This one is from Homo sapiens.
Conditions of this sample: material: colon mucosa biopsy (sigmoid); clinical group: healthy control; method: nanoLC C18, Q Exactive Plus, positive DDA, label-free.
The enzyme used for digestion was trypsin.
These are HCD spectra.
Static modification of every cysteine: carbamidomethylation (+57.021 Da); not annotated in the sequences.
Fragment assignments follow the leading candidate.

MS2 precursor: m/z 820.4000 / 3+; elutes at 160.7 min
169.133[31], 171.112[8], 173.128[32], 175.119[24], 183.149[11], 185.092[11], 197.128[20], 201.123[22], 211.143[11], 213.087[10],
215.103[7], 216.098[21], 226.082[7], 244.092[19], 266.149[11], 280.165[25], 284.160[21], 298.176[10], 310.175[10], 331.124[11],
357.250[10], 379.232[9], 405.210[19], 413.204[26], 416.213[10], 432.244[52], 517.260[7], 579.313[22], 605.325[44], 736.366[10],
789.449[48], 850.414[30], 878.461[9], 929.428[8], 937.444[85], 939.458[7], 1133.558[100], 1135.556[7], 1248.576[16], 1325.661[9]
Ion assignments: y(1) = 175.119, y(3) = 405.210, y(5) = 605.325, y(6) = 736.366, y(7) = 850.414, y(8) = 937.444, y(10) = 1133.558, y(11) = 1248.576, b(2) = 211.143, b(3) = 298.176, b(13) = 1325.661, b(3)-H2O = 280.165, b(4)-H2O = 379.232, b(9)-H2O = 878.461, a(2) = 183.149, internal VP-CO = 169.133, internal TV-CO = 173.128, internal PS = 185.092, internal VP = 197.128, internal TV = 201.123, internal DP = 213.087, internal VD = 215.103, internal SQ = 216.098, internal QD = 244.092, internal PSV-H2O = 266.149, internal PSV = 284.160, internal SQD = 331.124, internal PTVD = 413.204
Candidate sequences:
1. LPSVPTVDSVSQDPVSNMSITER picked at isotope +1	favoured, 65%
2. LPSVPTVDSVSQ[Deamidated]DPVSNMSITER	outside chance, 25%
The 1 Da shift has two readings: isotope or deamidation.
From protein: Lipopolysaccharide-responsive and beige-like anchor protein (LRBA, P50851); Location: 1777-1799; Protein's organism: Homo sapiens